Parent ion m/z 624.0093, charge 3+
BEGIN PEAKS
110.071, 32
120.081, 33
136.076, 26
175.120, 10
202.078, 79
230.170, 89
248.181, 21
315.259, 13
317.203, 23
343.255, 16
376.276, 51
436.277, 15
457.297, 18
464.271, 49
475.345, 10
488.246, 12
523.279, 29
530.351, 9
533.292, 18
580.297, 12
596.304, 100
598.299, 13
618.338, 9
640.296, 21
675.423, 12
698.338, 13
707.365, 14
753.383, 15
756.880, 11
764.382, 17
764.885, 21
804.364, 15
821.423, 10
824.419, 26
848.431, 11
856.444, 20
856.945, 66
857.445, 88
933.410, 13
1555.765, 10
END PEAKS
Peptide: (tmt)-INPNTAGFEAEVK(tmt) and a sodium ion in place of a proton (+21.982 Da), position not fixed by the fragments
Estimated confidence: 40%
Neutral mass: 1869.006 Da
Fragment matches: 120.081 is immonium F; 230.170 is whole tag; 315.259 is a1; 343.255 is b1; 376.276 is y1; 457.297 is b2; 475.345 is y2; 618.338 is precursor-NH3+++; 675.423 is y4; 707.365 is y11++; 764.382 is y12++; 764.885 is y12++ isotope

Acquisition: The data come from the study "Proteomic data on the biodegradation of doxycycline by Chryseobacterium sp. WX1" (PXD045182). In terms of species, the sample is from Chryseobacterium sp. P567. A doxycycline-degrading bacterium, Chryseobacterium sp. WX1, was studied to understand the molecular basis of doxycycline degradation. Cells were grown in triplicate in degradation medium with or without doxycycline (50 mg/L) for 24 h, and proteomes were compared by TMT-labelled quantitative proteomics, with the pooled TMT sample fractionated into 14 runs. Experimental condition: strain: WX1; material: cells; time: 24 h; medium: doxycycline degradation medium. Digestion protease: trypsin. Instrument and fragmentation method: Orbitrap Exploris 480, HCD.